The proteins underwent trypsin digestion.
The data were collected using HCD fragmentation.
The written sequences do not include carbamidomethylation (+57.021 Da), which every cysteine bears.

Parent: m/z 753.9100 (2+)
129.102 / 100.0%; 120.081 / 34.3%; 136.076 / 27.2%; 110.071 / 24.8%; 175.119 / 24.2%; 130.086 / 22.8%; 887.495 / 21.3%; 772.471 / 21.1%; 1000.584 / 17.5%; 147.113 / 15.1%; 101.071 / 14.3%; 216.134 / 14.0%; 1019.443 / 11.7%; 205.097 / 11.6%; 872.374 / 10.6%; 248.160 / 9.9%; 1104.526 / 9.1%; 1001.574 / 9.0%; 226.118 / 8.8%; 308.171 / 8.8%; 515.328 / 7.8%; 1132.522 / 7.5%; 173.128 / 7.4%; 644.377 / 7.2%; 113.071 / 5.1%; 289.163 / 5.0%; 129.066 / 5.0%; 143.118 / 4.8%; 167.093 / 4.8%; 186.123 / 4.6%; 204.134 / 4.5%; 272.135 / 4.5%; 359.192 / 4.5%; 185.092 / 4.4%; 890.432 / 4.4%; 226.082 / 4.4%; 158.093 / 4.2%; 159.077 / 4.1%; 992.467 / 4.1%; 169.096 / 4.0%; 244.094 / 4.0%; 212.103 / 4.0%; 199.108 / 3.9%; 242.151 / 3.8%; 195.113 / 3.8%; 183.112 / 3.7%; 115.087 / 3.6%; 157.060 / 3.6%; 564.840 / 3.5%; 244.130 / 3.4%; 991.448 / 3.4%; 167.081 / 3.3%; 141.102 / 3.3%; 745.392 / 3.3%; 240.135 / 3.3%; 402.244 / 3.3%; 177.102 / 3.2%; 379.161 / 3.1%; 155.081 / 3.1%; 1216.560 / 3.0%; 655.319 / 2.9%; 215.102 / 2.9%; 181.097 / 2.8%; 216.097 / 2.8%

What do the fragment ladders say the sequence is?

For precursor m/z 753.9100 and charge 2+: neutral mass 1505.805 Da.

The y series goes from the C-terminus, and its starting value is water plus a proton (19.018):
y1 175.119: +156.101 = R
y2 289.163: +114.044 = N
y3 402.244: +113.081 = L/I
y4 515.328: +113.084 = L/I
y5 644.377: +129.049 = E
y6 772.471: +128.094 = K
y7 887.495: +115.024 = D
y8 1000.584: +113.089 = L/I
From the final y ion to the whole peptide (MH+): 506.23 = a stretch of undetermined residues

b series, N-terminal end first, starting from the mass of a proton (1.007):
b2 205.097: +204.090 = possibly F + G
b4 379.161: +174.064 = a gap consistent with S + S

b 379.161 plus y 1000.584 differs from the neutral mass plus two protons by 128.07 = K

Sequence with mass gaps: {204.090}{174.064}KLDKELLNR. Leu and Ile weigh the same, so both are written L.

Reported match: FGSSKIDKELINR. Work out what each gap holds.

204.090 = FG (calculated 204.090)
174.064 = SS (calculated 174.064)
Whole peptide: calculated 1505.820 Da, measured 1505.805.

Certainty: 90%
Assigned peaks:
immonium F: 120.081
y1-NH3: 158.093
y1: 175.119
a2: 177.102
b2: 205.097
y2-NH3: 272.135
y2: 289.163
b4: 379.161
y3: 402.244
y4: 515.328
y9++: 564.840
y5: 644.377
parent-NH3++: 745.392
y6: 772.471
y7: 887.495
y8: 1000.584